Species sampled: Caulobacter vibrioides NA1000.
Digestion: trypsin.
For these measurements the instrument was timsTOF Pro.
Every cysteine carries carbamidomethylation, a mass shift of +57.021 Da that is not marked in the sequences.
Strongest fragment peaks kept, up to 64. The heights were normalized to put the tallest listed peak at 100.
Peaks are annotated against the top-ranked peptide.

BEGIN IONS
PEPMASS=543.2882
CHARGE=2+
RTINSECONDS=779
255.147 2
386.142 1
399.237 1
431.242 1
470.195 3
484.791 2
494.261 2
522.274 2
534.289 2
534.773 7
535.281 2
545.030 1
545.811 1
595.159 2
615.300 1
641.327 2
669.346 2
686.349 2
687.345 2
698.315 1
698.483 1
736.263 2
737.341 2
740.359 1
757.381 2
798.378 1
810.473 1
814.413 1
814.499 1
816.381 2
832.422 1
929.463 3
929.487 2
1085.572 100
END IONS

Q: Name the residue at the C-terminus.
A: R = arginine.

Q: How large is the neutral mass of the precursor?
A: 1084.562 Da, from (m/z − 1.00728) × 2.

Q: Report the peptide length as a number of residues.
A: 10 residues.

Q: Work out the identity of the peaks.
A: 255.15: y2-NH3; 399.24: b3; 534.29: precursor-H2O^2+; 534.77: precursor-NH3^2+; 615.30: b5; 686.35: b6; 687.35: y7; 740.36: b7-NH3; 757.38: b7; 798.38: y8-H2O; 814.41: b8; 816.38: y8; 929.46: y9; 1085.57: precursor

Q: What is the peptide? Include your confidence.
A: RIESEAAGPR
Estimated confidence: 0.99
Other possibilities: none